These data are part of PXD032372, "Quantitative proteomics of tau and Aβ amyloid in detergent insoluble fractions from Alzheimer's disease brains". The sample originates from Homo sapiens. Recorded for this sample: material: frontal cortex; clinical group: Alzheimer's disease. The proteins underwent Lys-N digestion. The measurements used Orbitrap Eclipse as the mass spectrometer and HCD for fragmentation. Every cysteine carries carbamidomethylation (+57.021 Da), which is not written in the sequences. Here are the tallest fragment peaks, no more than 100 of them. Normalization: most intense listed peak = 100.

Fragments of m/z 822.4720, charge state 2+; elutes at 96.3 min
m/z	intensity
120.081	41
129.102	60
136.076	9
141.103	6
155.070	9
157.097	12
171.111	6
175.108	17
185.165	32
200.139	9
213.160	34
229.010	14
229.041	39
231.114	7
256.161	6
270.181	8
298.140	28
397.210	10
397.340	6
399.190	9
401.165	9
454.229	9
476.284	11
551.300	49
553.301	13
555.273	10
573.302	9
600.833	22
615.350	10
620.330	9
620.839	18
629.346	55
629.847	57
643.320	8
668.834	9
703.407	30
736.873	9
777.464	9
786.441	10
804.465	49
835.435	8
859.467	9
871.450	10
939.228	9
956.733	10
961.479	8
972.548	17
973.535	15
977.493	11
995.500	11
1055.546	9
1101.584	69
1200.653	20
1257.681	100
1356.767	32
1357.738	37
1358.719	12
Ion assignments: immonium F 120.081, y2-H2O 157.097, y2 175.108, VL-CO internal 185.165, VL internal 213.160, y3-H2O 270.181, PAE internal 298.140, PAEV internal 397.210, PAEVG internal 454.229, b4 476.284, b10²⁺ 551.300, b5-NH3 573.302, b11²⁺ 600.833, b12-H2O²⁺ 620.330, b12-NH3²⁺ 620.839, b12²⁺ 629.346, b12²⁺ iso1 629.847, b6 703.407, b7-H2O 786.441, b7 804.465, b9 972.548, b10 1101.584, b11 1200.653, b12 1257.681, b13 1356.767
Peptide candidates:
1) KTFVNITPAEVGVLVG, probability 99%
Theoretical neutral mass: 1642.9294 Da
Precursor error: +0.0 ppm
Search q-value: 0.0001
Source protein: Profilin-1 (PFN1, P07737)
Protein positions: 38-53
Observed mass: 1642.929 Da